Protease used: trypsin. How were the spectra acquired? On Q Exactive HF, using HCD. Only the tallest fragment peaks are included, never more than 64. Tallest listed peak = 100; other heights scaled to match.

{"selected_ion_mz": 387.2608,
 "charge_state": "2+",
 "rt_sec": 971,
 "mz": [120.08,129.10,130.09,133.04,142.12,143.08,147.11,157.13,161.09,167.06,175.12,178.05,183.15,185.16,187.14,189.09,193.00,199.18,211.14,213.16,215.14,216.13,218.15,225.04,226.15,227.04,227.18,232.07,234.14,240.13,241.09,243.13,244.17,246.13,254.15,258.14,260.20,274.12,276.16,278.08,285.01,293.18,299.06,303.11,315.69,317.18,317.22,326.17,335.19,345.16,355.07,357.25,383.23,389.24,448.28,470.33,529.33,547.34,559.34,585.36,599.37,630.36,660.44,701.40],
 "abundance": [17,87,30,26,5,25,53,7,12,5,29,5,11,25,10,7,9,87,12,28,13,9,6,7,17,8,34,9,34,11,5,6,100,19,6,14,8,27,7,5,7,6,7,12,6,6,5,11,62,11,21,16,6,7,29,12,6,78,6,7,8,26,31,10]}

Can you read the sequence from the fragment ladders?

Neutral mass 772.507 Da (precursor m/z 387.2608, 2+).

In the y series, reading runs from the C-terminus and begins at water plus a proton (19.018):
y1 147.11: +128.09 = K
y2 234.14: +87.03 = S
y3 335.19: +101.05 = T
y4 448.28: +113.09 = L/I
y5 547.34: +99.06 = V
The gap from the last y ion to the whole peptide (MH+) is 226.17, which corresponds to a mass that would fit L/I + L/I

That gives (226.17 Da)VLTSK; these steps do not settle the rest. Read L as L or I.

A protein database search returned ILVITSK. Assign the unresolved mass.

226.17 Da is IL, whose residues add up to 226.168.
Peptide mass: 772.506 Da (calculated).

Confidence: 99%
Identified fragments:
ion	m/z
y1	147.11
y2	234.14
y3	335.19
y4	448.28
y5	547.34
b2	227.18
y1-H2O	129.10
y1-NH3	130.09
y2-H2O	216.13
y3-H2O	317.18
y5-H2O	529.33
a2	199.18
Likely also present: AAC[Carbamidomethyl]LLPK [z=2] - b2 143.08, y2 244.17, b3 303.11, y3 357.25, y4 470.33, y5 630.36, y6 701.40